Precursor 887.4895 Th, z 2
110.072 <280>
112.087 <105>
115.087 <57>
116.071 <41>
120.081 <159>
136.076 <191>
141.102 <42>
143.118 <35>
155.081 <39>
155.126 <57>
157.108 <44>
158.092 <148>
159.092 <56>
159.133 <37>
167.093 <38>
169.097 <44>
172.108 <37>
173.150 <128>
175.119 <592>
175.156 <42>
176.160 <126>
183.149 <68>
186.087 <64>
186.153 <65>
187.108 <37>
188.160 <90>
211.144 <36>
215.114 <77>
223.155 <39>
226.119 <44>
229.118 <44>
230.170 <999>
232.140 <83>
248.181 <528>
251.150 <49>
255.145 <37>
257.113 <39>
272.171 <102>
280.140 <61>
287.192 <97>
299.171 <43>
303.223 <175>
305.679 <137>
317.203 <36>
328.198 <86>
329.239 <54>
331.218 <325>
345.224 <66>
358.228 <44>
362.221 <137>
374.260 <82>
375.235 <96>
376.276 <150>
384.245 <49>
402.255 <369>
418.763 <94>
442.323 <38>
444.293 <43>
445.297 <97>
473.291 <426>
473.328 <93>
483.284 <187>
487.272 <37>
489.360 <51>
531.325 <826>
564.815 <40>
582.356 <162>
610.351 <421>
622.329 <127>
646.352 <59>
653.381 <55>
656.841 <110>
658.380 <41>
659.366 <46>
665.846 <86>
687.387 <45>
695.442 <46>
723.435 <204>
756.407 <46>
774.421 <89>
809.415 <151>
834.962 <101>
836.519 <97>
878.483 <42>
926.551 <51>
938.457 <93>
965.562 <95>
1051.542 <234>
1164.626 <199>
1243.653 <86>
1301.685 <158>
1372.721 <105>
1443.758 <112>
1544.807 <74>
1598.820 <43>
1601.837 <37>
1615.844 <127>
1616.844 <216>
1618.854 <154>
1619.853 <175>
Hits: {"(+229.16)-TAAHLLEYDSVLGR": "99%"}
PTMs: a TMT 6/10/11-plex tag on the N-terminus
Chemical formula: C76[13C]4H129N20[15N]O24
Theoretical neutral mass: 1772.9624 Da
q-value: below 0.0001
Order taken from the database: none
Assigned peaks: imm H at 110.072, imm R-NH3 at 112.087, imm Y at 136.076, y1-H2O at 157.108, y1-NH3 at 158.092, int SV-H2O at 169.097, y1 at 175.119, int SV at 187.108, y2-NH3 at 215.114, int HL-CO at 223.155, tag ion at 230.170, y2 at 232.140, int HL at 251.150, int AAH at 280.140, a1 at 303.223, y3-NH3 at 328.198, b1 at 331.218, y3 at 345.224, a2 at 374.260, b2-H2O at 384.245, b2 at 402.255, y4 at 444.293, a3 at 445.297, b3 at 473.291, b7++ at 483.284, y5 at 531.325, b8++ at 564.815, a4 at 582.356, b4 at 610.351, b9++ at 622.329, y6 at 646.352, b10-H2O++ at 656.841, b10++ at 665.846, a5 at 695.442, b5 at 723.435, y7 at 809.415, b6 at 836.519, precursor-H2O++ at 878.483, y8 at 938.457, b7 at 965.562, y9 at 1051.542, y10 at 1164.626, b9 at 1243.653, y11 at 1301.685, y12 at 1372.721, y13 at 1443.758

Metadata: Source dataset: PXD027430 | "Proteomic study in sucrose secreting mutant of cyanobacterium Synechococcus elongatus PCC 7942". Source species: Synechococcus elongatus PCC 7942 = FACHB-805. The sample: strain: PCC 7942. Digested with trypsin. Spectra were acquired on Q Exactive HF.